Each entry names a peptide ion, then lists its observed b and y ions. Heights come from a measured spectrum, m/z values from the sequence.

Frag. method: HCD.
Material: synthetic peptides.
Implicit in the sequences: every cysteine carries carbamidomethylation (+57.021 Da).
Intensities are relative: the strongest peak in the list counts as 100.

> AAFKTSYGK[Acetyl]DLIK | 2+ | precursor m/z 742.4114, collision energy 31
(143.081,4) "b2"
(147.113,16) "y1"
(260.197,7) "y2"
(290.150,5) "b3"
(373.281,5) "y3"
(418.245,5) "b4"
(519.293,7) "b5"
(556.275,5) "b10^2"
(597.840,27) "y10^2"
(671.374,19) "y11^2"
(715.435,19) "y6"
(878.498,23) "y7"
(965.530,45) "y8"
(1066.578,100) "y9"
(1111.542,14) "b10"
(1194.673,8) "y10"
(1224.626,8) "b11"

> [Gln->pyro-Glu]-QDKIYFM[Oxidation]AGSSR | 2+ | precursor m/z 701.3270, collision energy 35
(175.119,14) "y1"
(227.066,2) "b2"
(262.151,5) "y2"
(349.183,6) "y3"
(355.161,29) "b3"
(386.176,2) "y7^2"
(406.204,21) "y4"
(467.708,2) "y8^2"
(468.245,100) "b4"
(477.242,40) "y5"
(588.298,5) "y10^2"
(624.277,27) "y6"
(631.309,17) "b5"
(771.345,45) "y7"
(778.377,4) "b6"
(934.409,73) "y8"
(1047.493,12) "y9"

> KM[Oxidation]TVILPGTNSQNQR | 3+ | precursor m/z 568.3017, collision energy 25
(175.119,2) "y1"
(295.173,1) "b5^2"
(303.178,2) "y2"
(316.659,2) "y5^2"
(351.715,3) "b6^2"
(373.681,3) "y6^2"
(400.241,1) "b7^2"
(417.220,9) "y3"
(424.204,2) "y7^2"
(476.254,4) "b4"
(479.276,2) "b9^2"
(501.242,100) "y9^2"
(545.279,11) "y4"
(557.784,9) "y10^2"
(579.813,3) "b11^2"
(589.338,45) "b5"
(632.311,18) "y5"
(702.422,78) "b6"
(746.354,17) "y6"
(847.402,6) "y7"
(856.496,6) "b8"
(904.423,9) "y8"
(957.544,3) "b9"
(1001.476,17) "y9"

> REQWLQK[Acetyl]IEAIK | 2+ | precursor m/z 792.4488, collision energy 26
(147.113,52) "y1"
(260.197,38) "y2"
(286.151,5) "b2"
(331.234,47) "y3"
(414.210,7) "b3"
(460.277,33) "y4"
(506.272,80) "b7^2"
(562.814,50) "b8^2"
(573.361,11) "y5"
(600.289,8) "b4"
(627.336,100) "b9^2"
(662.854,91) "b10^2"
(713.373,22) "b5"
(719.396,16) "b11^2"
(743.466,9) "y6"
(841.432,35) "b6"
(871.525,8) "y7"
(984.609,2) "y8"
(1011.537,45) "b7"
(1124.621,36) "b8"
(1253.664,47) "b9"
(1298.747,2) "y10"
(1324.701,78) "b10"
(1427.789,3) "y11"
(1437.785,59) "b11"

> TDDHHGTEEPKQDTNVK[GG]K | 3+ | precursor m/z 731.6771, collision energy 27
(147.113,10) "y1"
(389.251,19) "y2"
(586.325,100) "y9^2"
(606.227,29) "b5"
(624.268,10) "b11^2"
(688.297,18) "b12^2"
(703.410,16) "y5"
(745.811,19) "b13^2"
(794.402,43) "y13^2"
(818.437,16) "y6"
(862.932,54) "y14^2"
(893.338,13) "b8"
(902.890,18) "b16^2"
(931.461,11) "y15^2"
(946.495,29) "y7"
(1022.381,51) "b9"
(1023.959,20) "b17^2"
(1074.590,11) "y8"

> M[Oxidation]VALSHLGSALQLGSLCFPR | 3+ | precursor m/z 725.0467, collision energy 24
(247.111,11) "b2"
(272.172,8) "y2"
(318.148,5) "b3"
(419.240,7) "y3"
(475.250,12) "y8^2"
(492.253,21) "b10^2"
(548.795,19) "b11^2"
(579.271,22) "y4"
(612.824,76) "b12^2"
(669.366,38) "b13^2"
(692.355,10) "y5"
(697.877,9) "b14^2"
(741.393,8) "b15^2"
(779.387,21) "y6"
(836.408,100) "y7"
(928.496,6) "y17^2"
(949.492,37) "y8"
(964.015,18) "y18^2"
(983.498,14) "b10"
(1077.551,19) "y9"
(1096.582,22) "b11"
(1224.641,17) "b12"

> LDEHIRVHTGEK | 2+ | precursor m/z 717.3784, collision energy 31
(147.113,21) "y1"
(229.118,7) "b2"
(276.155,5) "y2"
(333.177,27) "y3"
(358.161,1) "b3"
(434.225,45) "y4"
(495.220,21) "b4"
(500.770,9) "b8^2"
(538.802,31) "y9^2"
(551.294,6) "b9^2"
(571.283,20) "y5"
(579.804,12) "b10^2"
(603.323,100) "y10^2"
(608.304,12) "b5"
(644.326,63) "b11^2"
(660.836,19) "y11^2"
(670.352,9) "y6"
(764.405,15) "b6"
(826.453,24) "y7"
(863.473,12) "b7"
(939.537,15) "y8"
(1000.532,33) "b8"
(1076.596,7) "y9"
(1101.580,6) "b9"
(1158.601,5) "b10"
(1287.644,8) "b11"
(1320.666,1) "y11"

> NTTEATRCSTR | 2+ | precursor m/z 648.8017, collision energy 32
(175.119,100) "y1"
(216.098,46) "b2"
(276.167,7) "y2"
(363.199,10) "y3"
(426.211,80) "y7^2"
(523.229,20) "y4"
(541.256,19) "y9^2"
(591.780,13) "y10^2"
(618.273,27) "b6"
(774.374,12) "b7"
(980.458,9) "y8"
(1122.484,29) "b10"
(1182.553,8) "y10"